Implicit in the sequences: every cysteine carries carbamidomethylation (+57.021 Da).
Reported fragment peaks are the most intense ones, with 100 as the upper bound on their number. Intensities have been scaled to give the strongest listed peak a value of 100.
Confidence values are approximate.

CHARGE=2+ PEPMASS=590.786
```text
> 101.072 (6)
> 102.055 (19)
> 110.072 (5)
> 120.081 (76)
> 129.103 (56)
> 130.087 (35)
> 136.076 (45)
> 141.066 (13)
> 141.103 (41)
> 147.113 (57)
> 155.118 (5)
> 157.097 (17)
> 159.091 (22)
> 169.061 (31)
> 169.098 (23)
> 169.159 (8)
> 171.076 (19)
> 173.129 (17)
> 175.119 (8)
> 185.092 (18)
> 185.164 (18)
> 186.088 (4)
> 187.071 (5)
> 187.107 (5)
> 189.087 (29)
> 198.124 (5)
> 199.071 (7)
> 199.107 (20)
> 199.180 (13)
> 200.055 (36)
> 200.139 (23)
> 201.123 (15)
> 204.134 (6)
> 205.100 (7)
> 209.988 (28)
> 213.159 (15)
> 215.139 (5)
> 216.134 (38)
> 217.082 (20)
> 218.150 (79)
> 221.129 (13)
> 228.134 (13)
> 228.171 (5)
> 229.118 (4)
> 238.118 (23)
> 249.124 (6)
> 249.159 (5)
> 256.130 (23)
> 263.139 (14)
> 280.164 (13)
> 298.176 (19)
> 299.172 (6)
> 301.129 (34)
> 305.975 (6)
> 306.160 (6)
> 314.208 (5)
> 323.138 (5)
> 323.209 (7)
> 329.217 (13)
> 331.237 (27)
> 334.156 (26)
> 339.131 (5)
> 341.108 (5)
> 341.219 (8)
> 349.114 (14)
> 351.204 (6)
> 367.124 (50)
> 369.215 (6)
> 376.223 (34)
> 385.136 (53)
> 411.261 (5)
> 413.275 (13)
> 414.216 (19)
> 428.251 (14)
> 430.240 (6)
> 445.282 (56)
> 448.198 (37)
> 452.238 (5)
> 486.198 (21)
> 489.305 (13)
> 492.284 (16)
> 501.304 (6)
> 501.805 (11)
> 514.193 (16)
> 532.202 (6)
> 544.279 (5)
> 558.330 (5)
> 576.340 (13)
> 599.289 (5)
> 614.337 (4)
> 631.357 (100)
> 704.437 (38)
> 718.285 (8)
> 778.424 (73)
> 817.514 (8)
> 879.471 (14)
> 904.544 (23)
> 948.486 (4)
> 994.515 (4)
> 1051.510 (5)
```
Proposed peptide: EGDTFWNIAK
Confidence in the match: 99%
Modifications: none
Chemical formula: C54H77N13O17
Calculated monoisotopic mass: 1179.5560 Da
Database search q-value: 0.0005
Organism: Clostridioides difficile
Precursor neutral mass: 1179.557 Da
Fragment ions: {"631.357": "y5", "218.150": "y2", "120.081": "immonium F", "778.424": "y6", "147.113": "y1", "129.103": "y1-H2O", "445.282": "y4", "385.136": "b4-H2O", "448.198": "int FWN", "130.087": "y1-NH3", "169.061": "b2-H2O", "331.237": "y3", "200.139": "y2-H2O", "159.091": "immonium W", "414.216": "int WNI", "102.055": "a1", "201.123": "y2-NH3", "428.251": "y4-NH3", "879.471": "y7", "718.285": "b6-H2O", "299.172": "int NIA", "532.202": "b5-H2O", "187.071": "b2", "314.208": "y3-NH3", "1051.510": "y9", "614.337": "y5-NH3", "994.515": "y8"}

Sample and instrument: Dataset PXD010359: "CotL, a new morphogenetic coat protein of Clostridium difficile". Sample species: Clostridioides difficile 630. Cleavage enzyme: trypsin. Mass spectrometer Q Exactive HF, fragmentation HCD.